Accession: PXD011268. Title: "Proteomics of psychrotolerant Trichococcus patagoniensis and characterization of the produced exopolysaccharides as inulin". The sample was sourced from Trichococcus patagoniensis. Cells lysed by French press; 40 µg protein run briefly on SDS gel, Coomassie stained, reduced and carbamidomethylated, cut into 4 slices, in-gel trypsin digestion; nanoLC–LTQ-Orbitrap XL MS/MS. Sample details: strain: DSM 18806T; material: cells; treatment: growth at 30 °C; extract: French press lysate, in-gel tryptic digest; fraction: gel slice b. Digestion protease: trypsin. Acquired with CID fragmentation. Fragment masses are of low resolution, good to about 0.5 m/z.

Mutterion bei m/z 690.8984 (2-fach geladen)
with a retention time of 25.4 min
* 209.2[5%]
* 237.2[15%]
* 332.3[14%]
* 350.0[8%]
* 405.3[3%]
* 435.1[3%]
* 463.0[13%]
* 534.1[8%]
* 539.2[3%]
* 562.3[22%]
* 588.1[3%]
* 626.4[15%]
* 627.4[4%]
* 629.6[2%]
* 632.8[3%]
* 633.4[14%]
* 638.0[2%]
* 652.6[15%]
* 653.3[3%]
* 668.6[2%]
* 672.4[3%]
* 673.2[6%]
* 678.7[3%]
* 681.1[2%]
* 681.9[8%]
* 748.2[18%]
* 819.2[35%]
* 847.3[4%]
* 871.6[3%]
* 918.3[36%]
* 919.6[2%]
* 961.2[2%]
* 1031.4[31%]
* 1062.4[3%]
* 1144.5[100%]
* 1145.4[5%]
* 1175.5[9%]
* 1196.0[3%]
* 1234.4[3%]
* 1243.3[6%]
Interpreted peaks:
ion	m/z
y(5)	534.1
y(8)	819.2
y(9)	918.3
y(10)	1031.4
y(11)	1144.5
b(2)	237.2
b(3)	350.0
b(4)	463.0
b(5)	562.3
b(8)	847.3
b(9)	961.2
b(12)	1234.4
b(3)-18	332.3
a(2)	209.2
a(4)	435.1
b(6) or y(6)	633.4
y(7) or b(7)	748.2
parent-18^2	681.9
y(11) 13C	1145.4
Rank 1: HVLLVADVNSSVK (confidence 99%)
PTMs: none | Precursor error: +3.6 ppm | Backbone bonds with an ion: 7 of 12 | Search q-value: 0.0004 | Protein: Fe-S cluster assembly protein SufD (C8U37_1127, A0A2T5IIV9) | Organism: Trichococcus patagoniensis